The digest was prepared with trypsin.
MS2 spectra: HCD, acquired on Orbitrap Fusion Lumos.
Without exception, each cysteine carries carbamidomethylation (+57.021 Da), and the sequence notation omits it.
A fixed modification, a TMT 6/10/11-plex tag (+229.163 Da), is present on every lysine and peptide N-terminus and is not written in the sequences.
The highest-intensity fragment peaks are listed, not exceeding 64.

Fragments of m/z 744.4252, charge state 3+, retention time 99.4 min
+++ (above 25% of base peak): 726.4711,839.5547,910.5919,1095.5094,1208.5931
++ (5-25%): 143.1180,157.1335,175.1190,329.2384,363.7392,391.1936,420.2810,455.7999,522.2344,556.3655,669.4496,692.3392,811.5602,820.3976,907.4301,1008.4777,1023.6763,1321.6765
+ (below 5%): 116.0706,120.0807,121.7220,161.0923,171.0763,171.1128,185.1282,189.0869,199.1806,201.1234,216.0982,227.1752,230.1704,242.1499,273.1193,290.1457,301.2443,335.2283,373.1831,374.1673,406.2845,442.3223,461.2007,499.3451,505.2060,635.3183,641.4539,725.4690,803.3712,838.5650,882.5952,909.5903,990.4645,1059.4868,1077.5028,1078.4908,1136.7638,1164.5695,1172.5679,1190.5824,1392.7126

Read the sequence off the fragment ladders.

The precursor ion (m/z 744.4252, charge 3+) has a neutral mass of 2230.254 Da.

The y series goes from the C-terminus, and its starting value is water plus a proton (19.018):
y1 175.1190: +156.1012 = R
y2 290.1457: +115.0267 = D
y3 391.1936: +101.0479 = T
y4 522.2344: +131.0408 = M
y5 635.3183: +113.0839 = L/I
y6 692.3392: +57.0209 = G
y7 820.3976: +128.0584 = Q
y8 907.4301: +87.0325 = S
y9 1008.4777: +101.0476 = T
y10 1095.5094: +87.0317 = S
y11 1208.5931: +113.0837 = L/I
y12 1321.6765: +113.0834 = L/I
y13 1392.7126: +71.0361 = A
Spacing between the final y ion and MH+: 838.55 = a gap of unknown composition

b ladder, read from the N-terminal end, beginning with a proton (1.007):
b1 329.2384: +328.2311 = V with the terminal +229.16
b2 442.3223: +113.0839 = L/I
b3 499.3451: +57.0228 = G
b4 556.3655: +57.0204 = G
b5 669.4496: +113.0841 = L/I
b6 726.4711: +57.0215 = G
b7 839.5547: +113.0836 = L/I
b8 910.5919: +71.0372 = A
b9 1023.6763: +113.0844 = L/I
b10 1136.7638: +113.0875 = L/I

We match the spectrum to VLGGIGIAIISTSQGIMTDR, calculated mass 2230.256 Da. These steps cannot tell L from I.

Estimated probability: 99%
What each peak is: y1 +R at 175.1190 | y2 +D at 290.1457 | y3 +T at 391.1936 | y4 +M at 522.2344 | y5 +I at 635.3183 | y6 +G at 692.3392 | y7 +Q at 820.3976 | y8 +S at 907.4301 | y9 +T at 1008.4777 | y10 +S at 1095.5094 | y11 +I at 1208.5931 | y12 +I at 1321.6765 | y13 +A at 1392.7126 | b1 +V at 329.2384 | b2 +L at 442.3223 | b3 +G at 499.3451 | b4 +G at 556.3655 | b5 +I at 669.4496 | b6 +G at 726.4711 | b7 +I at 839.5547 | b8 +A at 910.5919 | b9 +I at 1023.6763 | b10 +I at 1136.7638 | y2-NH3 at 273.1193 | y3-H2O at 373.1831 | y3-NH3 at 374.1673 | y4-NH3 at 505.2060 | y7-NH3 at 803.3712 | y9-H2O at 990.4645 | y10-H2O at 1077.5028 | y10-NH3 at 1078.4908 | y11-H2O at 1190.5824 | a1 at 301.2443 | a5 at 641.4539 | a7 at 811.5602 | a8 at 882.5952 | internal LG-CO at 143.1180 | internal IA-CO at 157.1335 | internal ST-CO at 161.0923 | internal ST-H2O at 171.0763 | internal LG at 171.1128 | internal IA at 185.1282 | internal ST at 189.0869 | internal II-CO at 199.1806 | internal IS at 201.1234 | internal SQ at 216.0982 | internal II at 227.1752 | internal GIA at 242.1499 | internal IMTD at 461.2007 | cleaved tag at 230.1704